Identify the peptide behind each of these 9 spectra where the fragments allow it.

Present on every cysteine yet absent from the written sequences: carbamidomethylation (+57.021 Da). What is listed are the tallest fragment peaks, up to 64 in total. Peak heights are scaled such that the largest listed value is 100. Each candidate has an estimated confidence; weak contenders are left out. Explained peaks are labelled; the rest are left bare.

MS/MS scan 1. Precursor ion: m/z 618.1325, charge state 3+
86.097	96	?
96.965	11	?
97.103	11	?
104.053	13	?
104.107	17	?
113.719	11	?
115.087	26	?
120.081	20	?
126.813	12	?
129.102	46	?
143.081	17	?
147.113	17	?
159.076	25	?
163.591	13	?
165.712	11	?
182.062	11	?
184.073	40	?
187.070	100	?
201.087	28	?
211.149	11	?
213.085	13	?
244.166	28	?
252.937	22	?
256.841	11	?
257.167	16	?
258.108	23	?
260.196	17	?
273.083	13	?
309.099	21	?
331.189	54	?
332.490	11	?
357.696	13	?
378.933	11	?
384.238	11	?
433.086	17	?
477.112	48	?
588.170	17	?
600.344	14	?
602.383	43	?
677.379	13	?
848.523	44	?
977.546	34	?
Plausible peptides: unassigned

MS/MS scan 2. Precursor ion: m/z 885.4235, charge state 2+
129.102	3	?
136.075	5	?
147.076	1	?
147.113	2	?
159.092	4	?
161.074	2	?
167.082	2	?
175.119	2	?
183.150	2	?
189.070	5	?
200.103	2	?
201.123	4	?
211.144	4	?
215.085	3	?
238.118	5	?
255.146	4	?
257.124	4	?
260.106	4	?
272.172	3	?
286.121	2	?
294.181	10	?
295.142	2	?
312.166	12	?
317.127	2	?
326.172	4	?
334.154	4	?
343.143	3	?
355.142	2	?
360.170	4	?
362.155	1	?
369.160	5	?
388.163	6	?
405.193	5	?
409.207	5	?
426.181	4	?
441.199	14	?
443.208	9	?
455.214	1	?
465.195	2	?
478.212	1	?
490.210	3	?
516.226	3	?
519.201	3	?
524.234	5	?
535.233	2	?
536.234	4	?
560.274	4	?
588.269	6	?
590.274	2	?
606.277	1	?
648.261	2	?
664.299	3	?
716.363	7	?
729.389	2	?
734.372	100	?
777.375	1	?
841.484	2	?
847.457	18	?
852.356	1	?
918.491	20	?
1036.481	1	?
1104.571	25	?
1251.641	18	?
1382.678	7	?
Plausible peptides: unassigned

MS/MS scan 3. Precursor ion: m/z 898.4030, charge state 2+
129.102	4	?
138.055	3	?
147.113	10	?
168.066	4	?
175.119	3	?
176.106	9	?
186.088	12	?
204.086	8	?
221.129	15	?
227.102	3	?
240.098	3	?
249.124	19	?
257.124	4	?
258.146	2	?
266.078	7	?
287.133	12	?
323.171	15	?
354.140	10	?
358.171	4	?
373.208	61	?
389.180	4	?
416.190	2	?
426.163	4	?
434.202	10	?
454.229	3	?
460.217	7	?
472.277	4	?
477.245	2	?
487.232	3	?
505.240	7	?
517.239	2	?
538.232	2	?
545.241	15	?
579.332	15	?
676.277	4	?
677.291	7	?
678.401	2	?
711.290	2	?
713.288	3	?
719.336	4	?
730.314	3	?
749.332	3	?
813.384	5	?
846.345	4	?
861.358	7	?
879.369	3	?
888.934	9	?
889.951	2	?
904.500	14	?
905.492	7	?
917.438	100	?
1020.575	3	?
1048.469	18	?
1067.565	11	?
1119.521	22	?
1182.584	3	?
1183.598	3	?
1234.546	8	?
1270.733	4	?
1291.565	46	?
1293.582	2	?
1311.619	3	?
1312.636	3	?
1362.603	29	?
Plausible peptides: no peptide assigned

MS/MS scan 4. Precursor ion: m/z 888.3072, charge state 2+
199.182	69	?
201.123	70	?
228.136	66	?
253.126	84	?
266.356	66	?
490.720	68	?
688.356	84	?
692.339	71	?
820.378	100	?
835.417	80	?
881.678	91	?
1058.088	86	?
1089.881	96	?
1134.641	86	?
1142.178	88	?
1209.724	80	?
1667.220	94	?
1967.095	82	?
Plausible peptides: unknown

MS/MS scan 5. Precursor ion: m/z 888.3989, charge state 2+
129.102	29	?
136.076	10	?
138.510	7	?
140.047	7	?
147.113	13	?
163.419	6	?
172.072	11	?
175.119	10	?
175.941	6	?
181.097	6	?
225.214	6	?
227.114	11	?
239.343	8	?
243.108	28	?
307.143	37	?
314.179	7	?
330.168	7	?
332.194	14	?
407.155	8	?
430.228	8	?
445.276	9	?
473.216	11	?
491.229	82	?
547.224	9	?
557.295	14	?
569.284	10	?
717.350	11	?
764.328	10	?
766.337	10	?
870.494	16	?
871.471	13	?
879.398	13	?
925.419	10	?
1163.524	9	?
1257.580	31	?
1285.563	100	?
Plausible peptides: not identified

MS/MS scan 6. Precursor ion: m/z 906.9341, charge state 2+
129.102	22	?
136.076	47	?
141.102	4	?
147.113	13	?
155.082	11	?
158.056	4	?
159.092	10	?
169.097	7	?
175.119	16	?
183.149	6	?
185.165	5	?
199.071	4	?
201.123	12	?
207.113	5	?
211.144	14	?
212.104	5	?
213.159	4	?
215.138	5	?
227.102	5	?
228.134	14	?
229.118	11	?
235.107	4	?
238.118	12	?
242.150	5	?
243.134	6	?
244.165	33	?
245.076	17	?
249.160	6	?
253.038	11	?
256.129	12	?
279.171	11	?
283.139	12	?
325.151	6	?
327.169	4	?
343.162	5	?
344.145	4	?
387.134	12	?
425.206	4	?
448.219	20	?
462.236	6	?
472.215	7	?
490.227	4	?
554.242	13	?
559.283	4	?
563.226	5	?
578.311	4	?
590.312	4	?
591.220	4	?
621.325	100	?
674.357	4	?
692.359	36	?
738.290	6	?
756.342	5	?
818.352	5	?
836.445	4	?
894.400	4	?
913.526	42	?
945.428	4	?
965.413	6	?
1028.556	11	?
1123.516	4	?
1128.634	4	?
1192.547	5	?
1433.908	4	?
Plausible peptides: not identified

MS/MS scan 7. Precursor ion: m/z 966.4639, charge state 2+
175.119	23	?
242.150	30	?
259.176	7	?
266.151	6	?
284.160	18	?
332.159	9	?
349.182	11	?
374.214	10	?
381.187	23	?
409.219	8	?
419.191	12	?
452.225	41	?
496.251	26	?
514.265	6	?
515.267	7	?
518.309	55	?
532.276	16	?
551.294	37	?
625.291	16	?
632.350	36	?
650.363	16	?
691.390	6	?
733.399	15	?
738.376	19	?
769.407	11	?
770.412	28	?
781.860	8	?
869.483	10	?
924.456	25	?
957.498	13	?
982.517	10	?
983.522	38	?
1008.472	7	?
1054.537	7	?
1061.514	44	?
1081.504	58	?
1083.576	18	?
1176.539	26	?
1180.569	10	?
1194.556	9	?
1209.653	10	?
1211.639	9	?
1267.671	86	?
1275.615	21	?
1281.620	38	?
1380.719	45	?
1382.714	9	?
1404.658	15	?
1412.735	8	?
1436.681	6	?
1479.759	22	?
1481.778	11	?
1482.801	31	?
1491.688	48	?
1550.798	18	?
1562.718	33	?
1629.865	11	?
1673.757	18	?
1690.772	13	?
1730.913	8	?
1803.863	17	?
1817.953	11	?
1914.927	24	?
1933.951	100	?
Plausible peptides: none found

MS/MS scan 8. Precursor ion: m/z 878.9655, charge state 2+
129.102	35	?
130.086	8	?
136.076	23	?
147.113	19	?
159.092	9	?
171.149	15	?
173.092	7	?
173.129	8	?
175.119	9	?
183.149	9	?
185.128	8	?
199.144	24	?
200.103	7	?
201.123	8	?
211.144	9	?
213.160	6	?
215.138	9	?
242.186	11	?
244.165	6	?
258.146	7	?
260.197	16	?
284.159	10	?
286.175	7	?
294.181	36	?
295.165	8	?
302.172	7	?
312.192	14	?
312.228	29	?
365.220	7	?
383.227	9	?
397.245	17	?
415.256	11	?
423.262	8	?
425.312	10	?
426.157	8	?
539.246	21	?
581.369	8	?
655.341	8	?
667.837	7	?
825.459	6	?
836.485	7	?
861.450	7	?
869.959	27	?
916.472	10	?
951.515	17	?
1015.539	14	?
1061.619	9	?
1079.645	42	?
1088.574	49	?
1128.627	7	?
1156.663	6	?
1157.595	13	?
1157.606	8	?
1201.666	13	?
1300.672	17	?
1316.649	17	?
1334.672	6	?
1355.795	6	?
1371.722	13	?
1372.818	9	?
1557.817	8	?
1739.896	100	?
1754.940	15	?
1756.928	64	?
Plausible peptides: no confident match

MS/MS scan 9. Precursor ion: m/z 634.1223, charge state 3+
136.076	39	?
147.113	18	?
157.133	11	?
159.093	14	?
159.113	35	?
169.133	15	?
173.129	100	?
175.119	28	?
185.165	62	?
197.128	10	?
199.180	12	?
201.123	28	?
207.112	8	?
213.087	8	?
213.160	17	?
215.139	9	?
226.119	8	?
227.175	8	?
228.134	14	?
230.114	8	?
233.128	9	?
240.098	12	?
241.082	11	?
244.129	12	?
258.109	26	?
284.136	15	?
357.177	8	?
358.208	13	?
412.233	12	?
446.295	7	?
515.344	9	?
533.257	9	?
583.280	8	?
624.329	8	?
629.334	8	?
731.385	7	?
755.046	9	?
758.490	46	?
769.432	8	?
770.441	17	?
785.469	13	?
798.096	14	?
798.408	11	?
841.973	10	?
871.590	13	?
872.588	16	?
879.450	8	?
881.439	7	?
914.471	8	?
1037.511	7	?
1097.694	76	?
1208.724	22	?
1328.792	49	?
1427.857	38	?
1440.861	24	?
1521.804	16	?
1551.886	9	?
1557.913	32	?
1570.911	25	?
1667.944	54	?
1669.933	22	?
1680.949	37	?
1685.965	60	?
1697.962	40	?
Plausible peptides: not identified

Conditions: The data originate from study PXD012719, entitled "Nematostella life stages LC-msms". Sample organism: Nematostella vectensis. Digestion was done with trypsin. MS instrument: Q Exactive. Fragments with a clear isotope pattern were recalculated as singly charged ions.